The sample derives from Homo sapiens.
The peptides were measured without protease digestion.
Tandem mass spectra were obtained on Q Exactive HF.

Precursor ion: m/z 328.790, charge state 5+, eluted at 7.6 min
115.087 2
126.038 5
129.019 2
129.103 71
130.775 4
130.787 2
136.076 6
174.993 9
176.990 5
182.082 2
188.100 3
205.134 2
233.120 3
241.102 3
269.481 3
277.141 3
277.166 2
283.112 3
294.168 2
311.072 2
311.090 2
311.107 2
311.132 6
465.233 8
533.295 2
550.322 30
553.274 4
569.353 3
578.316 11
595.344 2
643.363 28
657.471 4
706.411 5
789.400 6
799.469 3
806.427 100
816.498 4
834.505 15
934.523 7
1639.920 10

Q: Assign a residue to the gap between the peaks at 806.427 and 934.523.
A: Here the gap is 128.096, a match for lysine (K) with its residue mass of 128.095.

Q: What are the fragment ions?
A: 182.082 is y1 +Y, 553.274 is y4 +SQR, 277.141 is y4++, 806.427 is y6 +PR, 269.481 is y6+++, 934.523 is y7 +K, 294.168 is b2 +HR, 465.233 is b4 +NG, 233.120 is b4++, 578.316 is b5 +I, 706.411 is b6 +K, 834.505 is b7 +K, 789.400 is y6-NH3, 816.498 is b7-H2O, 643.363 is b11-NH3++, 550.322 is a5, 1639.920 is precursor, 136.076 is imm. Y

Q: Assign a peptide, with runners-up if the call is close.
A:
1) HRNGIKKPRSQRY, probability 0.99